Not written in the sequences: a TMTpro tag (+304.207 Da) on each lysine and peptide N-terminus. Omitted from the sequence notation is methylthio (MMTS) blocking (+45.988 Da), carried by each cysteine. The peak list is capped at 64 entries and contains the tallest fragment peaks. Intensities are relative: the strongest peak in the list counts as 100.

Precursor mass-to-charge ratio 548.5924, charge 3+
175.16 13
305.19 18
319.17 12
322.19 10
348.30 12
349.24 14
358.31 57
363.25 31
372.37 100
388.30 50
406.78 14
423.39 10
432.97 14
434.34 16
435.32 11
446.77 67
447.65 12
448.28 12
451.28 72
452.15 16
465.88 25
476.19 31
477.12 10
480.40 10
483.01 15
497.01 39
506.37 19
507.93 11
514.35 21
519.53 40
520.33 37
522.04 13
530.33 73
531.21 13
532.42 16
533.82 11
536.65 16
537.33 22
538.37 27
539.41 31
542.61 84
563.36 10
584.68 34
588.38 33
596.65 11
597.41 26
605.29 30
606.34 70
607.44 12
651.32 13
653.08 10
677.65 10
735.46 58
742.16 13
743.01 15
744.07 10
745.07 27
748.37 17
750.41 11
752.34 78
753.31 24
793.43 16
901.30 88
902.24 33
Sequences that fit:
1. LTSHCFEWDR [very high, 99%]
Formula: C66[13C]7H107N17[15N]2O20S2
Calculated mass: 1642.7557 Da
Precursor mass error: -0.2 ppm
Bond coverage: 7 of 9
From protein: Disks large-associated protein 5 (DLGAP5, Q15398)
Protein's organism: Homo sapiens
Measured neutral mass: 1642.755 Da
Order not fixed by the main ion series: L1-T2, W8-D9
Peak assignments: y1 = 175.16; b4++ = 372.37; b5++ = 446.77; y6++ = 451.28; y3 = 476.19; y3 isotope = 477.12; p-H2O+++ = 542.61; y8++ = 563.36; b7++ = 584.68; b3-H2O = 588.38; y4 = 605.29; b3 = 606.34; b3 isotope = 607.44; b9++ = 735.46; y5 = 752.34; y5 isotope = 753.31; y6 = 901.30; y6 isotope = 902.24

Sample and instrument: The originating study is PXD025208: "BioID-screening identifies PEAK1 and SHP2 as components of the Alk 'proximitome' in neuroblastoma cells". The biological source of the sample is Homo sapiens. Sample details: strain: neuroblastoma cell line expressing inducible ALK-BirA*; material: cells; extract: streptavidin pull-down of biotinylated proteins. The proteins underwent trypsin digestion. Tandem mass spectra were obtained on Orbitrap Fusion Lumos by means of CID fragmentation. Fragment tolerance: 0.5 m/z.